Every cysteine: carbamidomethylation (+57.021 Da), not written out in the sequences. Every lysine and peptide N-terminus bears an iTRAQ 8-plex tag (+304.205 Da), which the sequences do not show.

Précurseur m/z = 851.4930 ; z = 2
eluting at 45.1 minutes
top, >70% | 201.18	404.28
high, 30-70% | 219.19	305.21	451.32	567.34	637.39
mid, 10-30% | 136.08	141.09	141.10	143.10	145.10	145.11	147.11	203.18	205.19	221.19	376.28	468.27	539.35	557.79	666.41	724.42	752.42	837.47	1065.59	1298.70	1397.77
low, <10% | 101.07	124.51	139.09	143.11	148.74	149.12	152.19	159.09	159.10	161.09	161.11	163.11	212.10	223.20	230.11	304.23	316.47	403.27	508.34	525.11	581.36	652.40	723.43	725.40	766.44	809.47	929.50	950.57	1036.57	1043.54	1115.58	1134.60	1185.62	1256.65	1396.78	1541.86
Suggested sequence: VYVGNLDWK, probability 50% / VYVGNIDWK, probability 50%
I/L variants: identical fragment masses.
Annotated peaks for the leading candidate:
y1	451.32
y2	637.39
y3	752.42
y6	1036.57
y8	1298.70
b1	404.28
b2	567.34
b3	666.41
b4	723.43
b5	837.47
b6	950.57
b7	1065.59
a1	376.28
a2	539.35
a5	809.47
immonium Y	136.08
immonium W	159.09
whole tag	305.21

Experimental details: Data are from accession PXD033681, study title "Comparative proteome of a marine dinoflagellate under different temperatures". Taxonomy: Prorocentrum donghaiense. The sample: material: cells; medium: K medium in filtered seawater (30 psu); itraq mix: 19, 22, 25 and 28 °C, two biological replicates each. The sample was digested using trypsin. The mass spectrometer used was Q Exactive, with HCD as the fragmentation method.